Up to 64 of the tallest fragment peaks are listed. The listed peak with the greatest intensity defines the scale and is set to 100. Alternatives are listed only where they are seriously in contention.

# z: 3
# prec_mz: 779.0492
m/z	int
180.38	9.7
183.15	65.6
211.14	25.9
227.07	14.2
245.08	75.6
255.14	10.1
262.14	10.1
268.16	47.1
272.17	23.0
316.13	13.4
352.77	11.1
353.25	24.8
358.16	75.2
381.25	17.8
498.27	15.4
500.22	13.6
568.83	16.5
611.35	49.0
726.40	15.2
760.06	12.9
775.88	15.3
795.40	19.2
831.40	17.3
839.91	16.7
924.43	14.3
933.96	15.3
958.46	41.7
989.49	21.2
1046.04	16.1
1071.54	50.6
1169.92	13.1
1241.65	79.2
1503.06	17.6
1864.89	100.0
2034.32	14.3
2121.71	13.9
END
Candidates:
#1 EDLISYSFQVARGMEFLSSR: about even
Ion assignments: {"y(16)": 1864.89, "y(17)^2+": 989.49, "y(18)^2+": 1046.04, "b(2)": 245.08, "b(3)": 358.16, "y(16)-NH3^2+": 924.43, "b(2)-H2O": 227.07}

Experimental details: Origin (species): Homo sapiens. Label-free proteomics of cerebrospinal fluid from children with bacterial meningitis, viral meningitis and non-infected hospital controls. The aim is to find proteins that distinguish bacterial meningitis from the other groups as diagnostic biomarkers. The sample: material: cerebrospinal fluid. Proteins were cut into peptides with trypsin. Instrument used: Q Exactive. Fragment peaks have been charge-reduced to 1+ wherever their charge could be determined.